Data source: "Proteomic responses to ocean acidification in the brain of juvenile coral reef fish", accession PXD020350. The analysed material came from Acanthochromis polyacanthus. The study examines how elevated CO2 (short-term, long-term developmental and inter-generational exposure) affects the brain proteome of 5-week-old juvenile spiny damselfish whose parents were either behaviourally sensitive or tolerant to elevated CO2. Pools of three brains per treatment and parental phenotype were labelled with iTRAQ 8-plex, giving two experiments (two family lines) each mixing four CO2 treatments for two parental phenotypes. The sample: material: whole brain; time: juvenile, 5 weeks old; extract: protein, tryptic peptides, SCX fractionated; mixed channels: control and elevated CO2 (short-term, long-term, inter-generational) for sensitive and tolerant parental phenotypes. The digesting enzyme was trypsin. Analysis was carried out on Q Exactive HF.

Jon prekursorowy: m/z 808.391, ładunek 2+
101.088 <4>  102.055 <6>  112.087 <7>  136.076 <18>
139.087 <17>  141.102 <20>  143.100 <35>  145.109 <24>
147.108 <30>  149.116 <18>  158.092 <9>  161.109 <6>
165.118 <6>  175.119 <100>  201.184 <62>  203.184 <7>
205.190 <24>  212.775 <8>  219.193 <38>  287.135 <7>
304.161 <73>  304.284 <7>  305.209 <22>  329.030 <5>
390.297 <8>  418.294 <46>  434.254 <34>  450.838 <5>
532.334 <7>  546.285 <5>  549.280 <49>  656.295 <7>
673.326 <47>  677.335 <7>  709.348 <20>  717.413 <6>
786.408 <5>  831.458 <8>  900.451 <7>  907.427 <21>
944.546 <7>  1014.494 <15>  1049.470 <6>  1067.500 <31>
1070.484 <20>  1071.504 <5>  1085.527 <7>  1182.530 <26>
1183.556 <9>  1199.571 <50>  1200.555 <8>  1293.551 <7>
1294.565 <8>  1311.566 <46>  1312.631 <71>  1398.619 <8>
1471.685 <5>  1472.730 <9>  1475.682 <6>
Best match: [iTRAQ8plex]-EDQTEYLEER
Match confidence: 0.99
Explained intensity: 46%
Precursor neutral mass: 1614.767 Da
Annotated peaks: 175.119 y1 | 304.161 y2 | 1312.631 b8 | 549.280 b2 | 434.254 b1 | 1067.500 y8 | 1182.530 y9 | 305.209 intact tag | 907.427 b5 | 709.348 y5 | 1070.484 b6 | 136.076 imm(Y) | 1183.556 b7 | 158.092 y1-17 | 677.335 b3 | 112.087 imm(R-17) | 287.135 y2-17 | 1049.470 y8-18 | 102.055 imm(E) | 546.285 y4
Looks chimeric with: [iTRAQ8plex]-INANNIPTGNER [z=2] - 532.334 b2 | 673.326 y6 | 717.413 b4 | 786.408 y7 | 831.458 b5 | 900.451 y8 | 944.546 b6 | 1014.494 y9 | 1085.527 y10 | 1199.571 y11